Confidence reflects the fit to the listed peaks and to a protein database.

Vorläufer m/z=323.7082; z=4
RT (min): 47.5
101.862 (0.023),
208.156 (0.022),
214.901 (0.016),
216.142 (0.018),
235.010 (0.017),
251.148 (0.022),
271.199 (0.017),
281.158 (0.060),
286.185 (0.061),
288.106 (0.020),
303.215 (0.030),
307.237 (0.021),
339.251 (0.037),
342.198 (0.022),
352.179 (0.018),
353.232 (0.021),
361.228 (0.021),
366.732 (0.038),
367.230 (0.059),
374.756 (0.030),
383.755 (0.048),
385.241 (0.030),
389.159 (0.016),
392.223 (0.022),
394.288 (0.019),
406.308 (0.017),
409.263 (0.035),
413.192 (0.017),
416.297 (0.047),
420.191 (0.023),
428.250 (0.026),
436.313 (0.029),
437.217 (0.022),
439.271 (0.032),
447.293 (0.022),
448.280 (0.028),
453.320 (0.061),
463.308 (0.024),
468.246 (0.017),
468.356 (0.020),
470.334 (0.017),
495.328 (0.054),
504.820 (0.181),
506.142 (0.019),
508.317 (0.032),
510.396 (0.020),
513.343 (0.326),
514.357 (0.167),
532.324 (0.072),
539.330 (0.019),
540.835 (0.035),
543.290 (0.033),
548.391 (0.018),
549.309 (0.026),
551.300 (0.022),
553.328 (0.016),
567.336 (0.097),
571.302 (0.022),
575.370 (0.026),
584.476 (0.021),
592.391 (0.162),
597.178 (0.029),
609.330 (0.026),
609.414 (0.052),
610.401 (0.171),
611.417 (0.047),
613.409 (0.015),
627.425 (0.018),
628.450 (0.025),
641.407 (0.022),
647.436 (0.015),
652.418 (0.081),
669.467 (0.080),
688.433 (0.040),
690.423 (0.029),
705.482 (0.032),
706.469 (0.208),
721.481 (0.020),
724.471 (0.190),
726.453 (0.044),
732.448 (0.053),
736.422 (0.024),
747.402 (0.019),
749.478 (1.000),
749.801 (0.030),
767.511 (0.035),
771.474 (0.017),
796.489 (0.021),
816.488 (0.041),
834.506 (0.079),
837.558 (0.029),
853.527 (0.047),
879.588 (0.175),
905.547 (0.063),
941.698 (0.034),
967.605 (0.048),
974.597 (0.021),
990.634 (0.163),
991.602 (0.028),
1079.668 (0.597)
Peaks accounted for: 303.22 y2, 416.30 y3, 383.76 y6++, 879.59 y7, 504.82 y8++, 1079.67 y9, 286.19 y2-NH3, 652.42 y5-NH3, 749.48 y6-NH3, 991.60 y8-NH3, 508.32 b5-H2O, 592.39 int(PRPLK)
Plausible peptides:
1) VLAEIPRPLKR | very high
Molecular formula: C59H106N18O14 | Calculated monoisotopic mass: 1290.8136 Da | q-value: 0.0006 | Protein match: RelA-associated inhibitor (PPP1R13L, Q8WUF5) | Taxon: Homo sapiens | Residues the ladder does not order: V1-L2, P6-P8, K10-R11

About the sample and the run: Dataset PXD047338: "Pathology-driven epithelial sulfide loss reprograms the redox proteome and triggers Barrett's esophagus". Source species: Homo sapiens. Proteins were cut into peptides with trypsin. Acquired on timsTOF Pro 2.